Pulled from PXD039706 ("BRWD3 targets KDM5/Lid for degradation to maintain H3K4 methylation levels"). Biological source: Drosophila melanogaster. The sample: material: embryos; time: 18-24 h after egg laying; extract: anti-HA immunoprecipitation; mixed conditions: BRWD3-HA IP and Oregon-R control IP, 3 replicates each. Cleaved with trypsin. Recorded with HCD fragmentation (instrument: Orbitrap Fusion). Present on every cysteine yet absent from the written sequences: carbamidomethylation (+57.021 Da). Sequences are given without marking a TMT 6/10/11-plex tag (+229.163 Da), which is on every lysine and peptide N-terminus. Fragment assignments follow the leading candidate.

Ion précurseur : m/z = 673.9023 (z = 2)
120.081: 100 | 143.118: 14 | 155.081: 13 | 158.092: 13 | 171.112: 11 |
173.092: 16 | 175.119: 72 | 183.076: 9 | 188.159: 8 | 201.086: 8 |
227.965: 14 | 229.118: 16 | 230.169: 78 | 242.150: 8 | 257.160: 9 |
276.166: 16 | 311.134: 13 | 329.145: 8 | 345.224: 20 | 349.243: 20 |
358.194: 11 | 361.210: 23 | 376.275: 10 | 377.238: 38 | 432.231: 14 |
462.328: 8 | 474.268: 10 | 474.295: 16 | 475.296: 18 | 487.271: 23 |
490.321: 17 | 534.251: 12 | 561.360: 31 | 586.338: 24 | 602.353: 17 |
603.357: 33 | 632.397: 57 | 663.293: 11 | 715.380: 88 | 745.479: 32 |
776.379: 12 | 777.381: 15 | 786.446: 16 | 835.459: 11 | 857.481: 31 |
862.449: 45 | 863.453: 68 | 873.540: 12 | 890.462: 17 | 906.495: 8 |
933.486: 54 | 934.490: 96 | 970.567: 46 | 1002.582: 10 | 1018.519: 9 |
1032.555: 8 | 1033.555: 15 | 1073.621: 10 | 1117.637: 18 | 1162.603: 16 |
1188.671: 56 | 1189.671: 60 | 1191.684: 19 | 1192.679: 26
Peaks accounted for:
ion	m/z
y1	175.12
y3	345.22
y4	474.27
y7	786.45
y8	857.48
y9	970.57
b1	377.24
b2	490.32
b3	561.36
b4	632.40
b5	745.48
b6	873.54
b7	1002.58
b8	1073.62
y1-NH3	158.09
y2-NH3	257.16
a1	349.24
a2	462.33
internal-QEA-H2O	311.13
internal-QEA	329.15
Imm-F	120.08
cleaved tag	230.17
Top hit: FIAALQEAVR - 0.99
Formula: C59[13C]4H104N15[15N]O16 | Precursor mass error: -1.5 ppm | Backbone bonds with an ion: 9 of 9 | Protein: Prolyl endopeptidase (Dmel\CG5355, Q9VKW5) | Order not shown by the fragments: none